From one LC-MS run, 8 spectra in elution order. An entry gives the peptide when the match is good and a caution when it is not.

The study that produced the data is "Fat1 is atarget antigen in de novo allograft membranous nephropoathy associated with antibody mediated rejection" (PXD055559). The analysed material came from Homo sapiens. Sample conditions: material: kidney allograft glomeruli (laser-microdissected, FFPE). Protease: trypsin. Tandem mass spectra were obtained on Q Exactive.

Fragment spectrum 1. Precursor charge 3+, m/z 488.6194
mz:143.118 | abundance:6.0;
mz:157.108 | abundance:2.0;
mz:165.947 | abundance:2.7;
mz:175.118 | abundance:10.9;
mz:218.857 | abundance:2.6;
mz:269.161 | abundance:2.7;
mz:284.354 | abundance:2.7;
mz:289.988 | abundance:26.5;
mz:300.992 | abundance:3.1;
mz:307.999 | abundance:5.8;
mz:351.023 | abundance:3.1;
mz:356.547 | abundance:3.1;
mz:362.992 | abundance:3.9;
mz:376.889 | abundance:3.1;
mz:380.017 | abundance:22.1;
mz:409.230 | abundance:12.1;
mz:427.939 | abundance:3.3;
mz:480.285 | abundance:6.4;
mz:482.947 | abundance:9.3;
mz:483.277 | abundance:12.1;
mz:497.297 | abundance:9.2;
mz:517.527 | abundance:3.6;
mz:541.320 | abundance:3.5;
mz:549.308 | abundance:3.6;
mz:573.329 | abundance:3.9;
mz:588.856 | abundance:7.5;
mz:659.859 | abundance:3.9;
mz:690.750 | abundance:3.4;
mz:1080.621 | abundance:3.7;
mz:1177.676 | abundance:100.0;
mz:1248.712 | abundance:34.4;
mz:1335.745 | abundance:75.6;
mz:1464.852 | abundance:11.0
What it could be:
* KSAPSTGGVKK[Methyl]PHR | 70%
* KSAPSTGGVK[Methyl]KPHR | 15%
What each peak is, assuming the first: 157.108: y1-18; 175.118: y1; 269.161: b3-18; 409.230: y3; 482.947: prec-17^3; 483.277: prec-17^3 iso1; 497.297: y9^2; 659.859: y13-17^2; 1080.621: y10; 1177.676: y11; 1248.712: y12; 1335.745: y13

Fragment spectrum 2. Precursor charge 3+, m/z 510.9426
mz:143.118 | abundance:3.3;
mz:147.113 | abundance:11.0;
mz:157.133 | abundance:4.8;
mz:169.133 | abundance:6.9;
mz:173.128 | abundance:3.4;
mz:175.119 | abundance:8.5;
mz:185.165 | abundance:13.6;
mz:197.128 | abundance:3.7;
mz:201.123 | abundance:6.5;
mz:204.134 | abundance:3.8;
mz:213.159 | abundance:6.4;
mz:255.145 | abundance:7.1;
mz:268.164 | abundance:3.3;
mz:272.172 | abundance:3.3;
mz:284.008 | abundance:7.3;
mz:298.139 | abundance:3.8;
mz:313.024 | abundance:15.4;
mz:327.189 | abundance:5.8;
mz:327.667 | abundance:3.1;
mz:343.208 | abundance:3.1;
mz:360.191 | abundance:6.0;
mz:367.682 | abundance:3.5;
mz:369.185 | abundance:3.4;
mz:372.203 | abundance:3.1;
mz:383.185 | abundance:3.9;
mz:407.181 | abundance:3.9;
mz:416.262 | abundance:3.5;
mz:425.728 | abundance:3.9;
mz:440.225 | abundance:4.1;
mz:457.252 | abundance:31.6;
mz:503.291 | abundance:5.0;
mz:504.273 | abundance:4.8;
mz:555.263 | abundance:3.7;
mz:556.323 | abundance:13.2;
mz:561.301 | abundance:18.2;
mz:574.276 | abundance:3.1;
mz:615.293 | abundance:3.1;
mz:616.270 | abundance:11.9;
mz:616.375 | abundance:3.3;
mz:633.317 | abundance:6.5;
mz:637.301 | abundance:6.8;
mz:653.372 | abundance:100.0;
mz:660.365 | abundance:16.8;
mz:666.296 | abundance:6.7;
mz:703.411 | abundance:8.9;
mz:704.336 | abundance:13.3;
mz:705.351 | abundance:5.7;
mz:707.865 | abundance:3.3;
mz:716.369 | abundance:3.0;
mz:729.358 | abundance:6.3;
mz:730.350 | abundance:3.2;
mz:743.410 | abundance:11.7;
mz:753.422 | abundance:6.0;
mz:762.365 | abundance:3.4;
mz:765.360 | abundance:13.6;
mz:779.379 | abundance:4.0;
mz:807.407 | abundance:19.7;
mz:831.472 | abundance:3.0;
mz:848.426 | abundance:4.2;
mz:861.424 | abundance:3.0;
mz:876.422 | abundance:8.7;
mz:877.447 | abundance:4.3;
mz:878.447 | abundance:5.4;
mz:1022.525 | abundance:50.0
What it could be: unidentified

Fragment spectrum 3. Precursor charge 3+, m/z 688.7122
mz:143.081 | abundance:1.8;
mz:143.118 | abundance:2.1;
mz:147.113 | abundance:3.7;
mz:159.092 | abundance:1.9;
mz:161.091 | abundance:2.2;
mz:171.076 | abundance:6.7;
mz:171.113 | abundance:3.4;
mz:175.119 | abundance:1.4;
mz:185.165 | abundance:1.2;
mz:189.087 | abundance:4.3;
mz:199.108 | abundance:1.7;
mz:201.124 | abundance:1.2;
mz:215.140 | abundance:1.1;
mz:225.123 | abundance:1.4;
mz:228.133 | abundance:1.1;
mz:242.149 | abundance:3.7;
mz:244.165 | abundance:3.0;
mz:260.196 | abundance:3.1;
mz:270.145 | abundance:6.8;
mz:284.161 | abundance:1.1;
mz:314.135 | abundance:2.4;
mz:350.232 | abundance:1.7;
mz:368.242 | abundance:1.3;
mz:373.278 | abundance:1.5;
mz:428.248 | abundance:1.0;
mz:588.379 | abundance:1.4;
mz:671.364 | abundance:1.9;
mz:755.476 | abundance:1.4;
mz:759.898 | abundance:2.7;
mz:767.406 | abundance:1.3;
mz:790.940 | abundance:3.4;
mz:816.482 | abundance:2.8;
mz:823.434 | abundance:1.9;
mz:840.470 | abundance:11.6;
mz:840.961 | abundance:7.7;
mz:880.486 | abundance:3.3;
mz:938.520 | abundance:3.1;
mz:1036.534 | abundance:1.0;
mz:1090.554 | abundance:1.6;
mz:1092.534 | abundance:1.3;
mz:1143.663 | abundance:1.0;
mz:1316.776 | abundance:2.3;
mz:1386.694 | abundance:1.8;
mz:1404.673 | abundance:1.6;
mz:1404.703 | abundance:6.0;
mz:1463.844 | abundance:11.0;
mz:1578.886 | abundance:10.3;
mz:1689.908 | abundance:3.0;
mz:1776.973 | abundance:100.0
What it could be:
* STVPTDFSSAK[Methyl]IEVSQLLK | 80%
What each peak is: 147.113: y1; 161.091: a2; 171.076: b2-18; 171.113: internal-PT-28; 189.087: b2; 199.108: internal-PT; 201.124: internal-TV; 242.149: internal-QL; 260.196: y2; 270.145: b3-18; 314.135: internal-PTD; 373.278: y3; 428.248: internal-VSQL; 816.482: y7; 840.470: y15^2; 938.520: y17^2; 1316.776: y12; 1463.844: y13; 1776.973: y16

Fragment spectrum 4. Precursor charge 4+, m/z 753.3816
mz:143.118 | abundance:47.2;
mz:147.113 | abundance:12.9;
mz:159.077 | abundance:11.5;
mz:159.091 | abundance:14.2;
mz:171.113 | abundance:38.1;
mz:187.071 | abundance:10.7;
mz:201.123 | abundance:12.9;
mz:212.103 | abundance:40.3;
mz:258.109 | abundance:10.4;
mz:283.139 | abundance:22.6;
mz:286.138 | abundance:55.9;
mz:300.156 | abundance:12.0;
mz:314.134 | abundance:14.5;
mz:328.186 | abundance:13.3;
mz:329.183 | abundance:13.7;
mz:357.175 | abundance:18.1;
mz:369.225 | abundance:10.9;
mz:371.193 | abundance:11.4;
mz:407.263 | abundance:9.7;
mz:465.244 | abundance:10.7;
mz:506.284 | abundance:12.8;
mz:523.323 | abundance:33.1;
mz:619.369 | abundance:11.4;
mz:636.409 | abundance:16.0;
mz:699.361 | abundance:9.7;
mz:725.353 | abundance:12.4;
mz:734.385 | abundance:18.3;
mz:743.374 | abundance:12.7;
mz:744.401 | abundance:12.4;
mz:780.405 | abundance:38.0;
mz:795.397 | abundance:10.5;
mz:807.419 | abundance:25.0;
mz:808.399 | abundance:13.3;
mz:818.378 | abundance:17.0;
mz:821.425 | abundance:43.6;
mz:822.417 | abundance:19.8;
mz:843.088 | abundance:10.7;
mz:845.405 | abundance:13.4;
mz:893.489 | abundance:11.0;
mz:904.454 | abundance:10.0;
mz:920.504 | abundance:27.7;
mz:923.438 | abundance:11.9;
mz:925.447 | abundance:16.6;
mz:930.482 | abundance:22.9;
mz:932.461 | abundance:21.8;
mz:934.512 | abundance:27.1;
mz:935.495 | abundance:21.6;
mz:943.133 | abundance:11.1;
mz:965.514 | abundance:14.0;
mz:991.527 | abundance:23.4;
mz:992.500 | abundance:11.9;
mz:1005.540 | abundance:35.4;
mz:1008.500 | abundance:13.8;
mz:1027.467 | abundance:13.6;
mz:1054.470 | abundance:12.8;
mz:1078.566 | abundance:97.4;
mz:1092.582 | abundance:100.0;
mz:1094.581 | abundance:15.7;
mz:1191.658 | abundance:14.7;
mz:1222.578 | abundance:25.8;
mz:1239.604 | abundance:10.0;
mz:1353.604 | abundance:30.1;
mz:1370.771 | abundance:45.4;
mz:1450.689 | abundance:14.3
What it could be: unidentified

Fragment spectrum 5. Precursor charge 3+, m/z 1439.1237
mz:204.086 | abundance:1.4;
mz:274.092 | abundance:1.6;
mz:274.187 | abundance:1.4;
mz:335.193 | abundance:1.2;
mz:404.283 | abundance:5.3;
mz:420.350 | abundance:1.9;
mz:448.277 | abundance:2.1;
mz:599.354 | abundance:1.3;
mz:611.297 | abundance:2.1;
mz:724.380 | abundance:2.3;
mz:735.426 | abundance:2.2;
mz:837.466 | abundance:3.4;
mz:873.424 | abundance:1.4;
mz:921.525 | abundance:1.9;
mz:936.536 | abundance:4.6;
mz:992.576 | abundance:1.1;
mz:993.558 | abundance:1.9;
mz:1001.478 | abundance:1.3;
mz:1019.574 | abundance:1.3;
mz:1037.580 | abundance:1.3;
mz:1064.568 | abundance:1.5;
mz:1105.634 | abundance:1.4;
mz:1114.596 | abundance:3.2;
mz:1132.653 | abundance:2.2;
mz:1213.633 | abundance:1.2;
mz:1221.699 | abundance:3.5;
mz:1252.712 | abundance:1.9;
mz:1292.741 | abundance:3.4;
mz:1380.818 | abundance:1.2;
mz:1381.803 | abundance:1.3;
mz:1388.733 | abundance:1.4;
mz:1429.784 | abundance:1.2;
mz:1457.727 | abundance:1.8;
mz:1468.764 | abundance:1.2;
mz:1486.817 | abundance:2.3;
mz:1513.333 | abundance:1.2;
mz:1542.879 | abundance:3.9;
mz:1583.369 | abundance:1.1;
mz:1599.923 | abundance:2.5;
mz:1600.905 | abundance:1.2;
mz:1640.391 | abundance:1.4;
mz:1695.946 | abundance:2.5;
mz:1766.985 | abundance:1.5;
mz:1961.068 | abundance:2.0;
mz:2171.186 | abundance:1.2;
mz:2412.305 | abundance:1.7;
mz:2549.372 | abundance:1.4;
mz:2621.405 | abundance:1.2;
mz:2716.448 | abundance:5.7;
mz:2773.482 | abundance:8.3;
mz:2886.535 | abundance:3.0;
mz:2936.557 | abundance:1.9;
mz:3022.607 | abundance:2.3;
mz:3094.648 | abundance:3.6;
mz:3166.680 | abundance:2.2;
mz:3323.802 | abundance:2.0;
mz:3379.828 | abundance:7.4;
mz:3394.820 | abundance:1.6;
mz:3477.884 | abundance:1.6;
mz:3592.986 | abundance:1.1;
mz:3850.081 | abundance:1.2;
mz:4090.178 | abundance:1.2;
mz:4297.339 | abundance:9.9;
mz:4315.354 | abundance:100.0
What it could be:
* LLSHC[Carbamidomethyl]LLVTLAAHLPAEFTPAVH[Carbamidomethyl]ASLDKFLASVSTVLTSK | 40%
* LLSHC[Carbamidomethyl]LLVTLAAH[Carbamidomethyl]LPAEFTPAVHASLDKFLASVSTVLTSK | 25%
* LLSHC[Carbamidomethyl]LLVTLAAHLPAE[Carbamidomethyl]FTPAVHASLDKFLASVSTVLTSK | 5%
What each peak is, assuming the first: 335.193: y3; 448.277: y4; 611.297: b5; 724.380: b6; 735.426: y7; 837.466: b7; 921.525: y9; 936.536: b8; 1019.574: b9-18; 1037.580: b9; 1105.634: y11; 1132.653: b10-18; 1221.699: b11; 1252.712: y12; 1292.741: b12; 1380.818: y13; 1429.784: b13; 1542.879: b14; 1583.369: y30^2; 1695.946: y16; 1766.985: y17; 1961.068: y18; 2549.372: b23; 2773.482: y26; 2886.535: y27; 3094.648: y29; 3323.802: b30; 3379.828: y32; 3394.820: b31; 3850.081: b36-18; 4315.354: prec

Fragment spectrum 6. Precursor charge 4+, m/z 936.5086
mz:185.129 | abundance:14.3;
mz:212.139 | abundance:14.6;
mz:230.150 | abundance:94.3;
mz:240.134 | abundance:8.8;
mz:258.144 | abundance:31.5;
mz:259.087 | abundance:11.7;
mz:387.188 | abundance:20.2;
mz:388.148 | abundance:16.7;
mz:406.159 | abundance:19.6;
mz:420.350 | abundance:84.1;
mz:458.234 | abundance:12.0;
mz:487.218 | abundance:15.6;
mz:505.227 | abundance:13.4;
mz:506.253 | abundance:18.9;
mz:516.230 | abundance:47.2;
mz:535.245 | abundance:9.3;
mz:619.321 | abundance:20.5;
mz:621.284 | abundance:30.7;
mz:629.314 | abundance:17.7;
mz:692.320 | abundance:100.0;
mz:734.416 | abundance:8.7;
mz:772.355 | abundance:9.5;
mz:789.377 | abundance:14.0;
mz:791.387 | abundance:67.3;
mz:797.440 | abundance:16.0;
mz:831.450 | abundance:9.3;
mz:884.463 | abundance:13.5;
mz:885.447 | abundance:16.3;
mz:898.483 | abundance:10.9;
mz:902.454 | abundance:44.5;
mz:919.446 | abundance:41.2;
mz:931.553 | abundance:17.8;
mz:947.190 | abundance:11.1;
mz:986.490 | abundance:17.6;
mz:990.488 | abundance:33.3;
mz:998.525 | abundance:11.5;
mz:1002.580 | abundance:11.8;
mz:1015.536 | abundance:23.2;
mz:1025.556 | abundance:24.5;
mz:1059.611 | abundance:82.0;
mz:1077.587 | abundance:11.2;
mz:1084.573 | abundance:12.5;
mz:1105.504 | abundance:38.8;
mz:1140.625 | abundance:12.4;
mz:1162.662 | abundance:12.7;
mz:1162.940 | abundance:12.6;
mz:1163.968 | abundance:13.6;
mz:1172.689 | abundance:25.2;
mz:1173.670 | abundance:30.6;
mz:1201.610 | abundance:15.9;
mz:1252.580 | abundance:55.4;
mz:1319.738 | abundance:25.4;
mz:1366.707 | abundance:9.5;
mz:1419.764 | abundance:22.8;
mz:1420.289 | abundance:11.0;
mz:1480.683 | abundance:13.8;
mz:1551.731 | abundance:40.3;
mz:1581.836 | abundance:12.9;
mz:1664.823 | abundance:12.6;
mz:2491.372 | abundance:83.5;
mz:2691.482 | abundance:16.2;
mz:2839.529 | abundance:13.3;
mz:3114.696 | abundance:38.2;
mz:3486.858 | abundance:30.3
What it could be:
* [Carbamidomethyl]-SLEEIYLFSLPIKESEIIDFFLGASLKDEVLK | 40%
What each peak is: 230.150: a2; 240.134: b2-18; 258.144: b2; 387.188: b3; 516.230: b4; 629.314: b5; 931.553: y8; 1002.580: y9; 1059.611: y10; 1172.689: y11; 1319.738: y12; 1419.764: y25^2; 1581.836: y14; 2491.372: y22; 2691.482: y24; 3114.696: y27

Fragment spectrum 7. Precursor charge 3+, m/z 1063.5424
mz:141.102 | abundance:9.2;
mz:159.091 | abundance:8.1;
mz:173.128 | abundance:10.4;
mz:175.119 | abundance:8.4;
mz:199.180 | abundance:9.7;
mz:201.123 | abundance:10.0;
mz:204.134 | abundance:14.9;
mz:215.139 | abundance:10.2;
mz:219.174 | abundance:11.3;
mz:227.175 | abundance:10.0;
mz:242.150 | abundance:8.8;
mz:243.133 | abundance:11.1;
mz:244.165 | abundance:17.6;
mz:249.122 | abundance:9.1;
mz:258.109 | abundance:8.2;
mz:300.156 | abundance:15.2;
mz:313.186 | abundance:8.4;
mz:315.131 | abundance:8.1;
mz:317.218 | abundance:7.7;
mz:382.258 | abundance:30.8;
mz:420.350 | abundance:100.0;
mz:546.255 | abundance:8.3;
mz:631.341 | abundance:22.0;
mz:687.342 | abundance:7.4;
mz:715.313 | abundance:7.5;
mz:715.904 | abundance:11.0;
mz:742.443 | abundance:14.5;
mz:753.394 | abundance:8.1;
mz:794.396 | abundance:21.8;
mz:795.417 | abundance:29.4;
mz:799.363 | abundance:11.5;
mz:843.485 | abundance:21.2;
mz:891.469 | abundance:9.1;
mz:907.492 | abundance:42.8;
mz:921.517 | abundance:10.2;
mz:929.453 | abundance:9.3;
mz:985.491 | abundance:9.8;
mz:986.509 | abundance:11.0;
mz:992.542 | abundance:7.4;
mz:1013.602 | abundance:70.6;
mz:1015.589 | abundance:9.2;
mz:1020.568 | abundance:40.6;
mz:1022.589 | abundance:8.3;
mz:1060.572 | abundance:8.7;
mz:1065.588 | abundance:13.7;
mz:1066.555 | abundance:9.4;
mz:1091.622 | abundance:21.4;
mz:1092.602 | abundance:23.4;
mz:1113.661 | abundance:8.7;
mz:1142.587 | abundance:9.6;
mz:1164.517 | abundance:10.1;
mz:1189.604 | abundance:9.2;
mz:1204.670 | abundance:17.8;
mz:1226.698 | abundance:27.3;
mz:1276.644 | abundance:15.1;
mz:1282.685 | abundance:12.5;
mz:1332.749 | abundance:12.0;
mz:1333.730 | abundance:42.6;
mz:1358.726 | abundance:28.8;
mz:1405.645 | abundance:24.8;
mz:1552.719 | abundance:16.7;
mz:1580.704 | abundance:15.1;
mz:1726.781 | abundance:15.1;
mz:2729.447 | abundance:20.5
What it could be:
* N[Deamidated]KDQEVNFQEYVTFLGALALIYNEALKG | 60%
* NKDQ[Deamidated]EVNFQEYVTFLGALALIYNEALKG | 10%
* NKDQEVN[Deamidated]FQEYVTFLGALALIYNEALKG | 5%
What each peak is, assuming the first: 204.134: y2; 242.150: internal-LGA; 313.186: internal-GALA; 315.131: internal-NEA; 317.218: y3; 631.341: y6; 715.313: b6; 794.396: y7; 907.492: y8; 1020.568: y9; 1091.622: y10; 1189.604: b21-17^2; 1204.670: y11; 1332.749: y13; 1726.781: b14-17

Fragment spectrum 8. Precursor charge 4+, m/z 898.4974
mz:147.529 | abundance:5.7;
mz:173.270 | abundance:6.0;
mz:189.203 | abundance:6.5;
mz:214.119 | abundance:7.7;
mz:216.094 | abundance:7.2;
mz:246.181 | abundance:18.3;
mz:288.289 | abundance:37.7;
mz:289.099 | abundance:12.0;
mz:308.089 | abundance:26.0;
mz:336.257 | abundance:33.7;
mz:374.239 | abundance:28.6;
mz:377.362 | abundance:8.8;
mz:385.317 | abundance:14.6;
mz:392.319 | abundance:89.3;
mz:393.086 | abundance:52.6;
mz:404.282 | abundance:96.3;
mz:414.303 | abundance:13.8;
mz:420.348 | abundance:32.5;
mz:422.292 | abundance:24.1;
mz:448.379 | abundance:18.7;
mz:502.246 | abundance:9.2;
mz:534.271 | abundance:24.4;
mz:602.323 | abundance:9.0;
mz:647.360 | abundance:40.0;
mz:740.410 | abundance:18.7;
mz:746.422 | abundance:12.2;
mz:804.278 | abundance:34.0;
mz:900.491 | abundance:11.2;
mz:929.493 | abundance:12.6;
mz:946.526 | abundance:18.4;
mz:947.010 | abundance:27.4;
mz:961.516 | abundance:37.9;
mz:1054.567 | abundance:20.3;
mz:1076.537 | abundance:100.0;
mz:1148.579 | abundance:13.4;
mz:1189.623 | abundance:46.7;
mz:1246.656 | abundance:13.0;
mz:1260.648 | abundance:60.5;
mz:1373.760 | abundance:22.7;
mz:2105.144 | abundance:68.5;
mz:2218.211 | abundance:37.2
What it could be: no confident match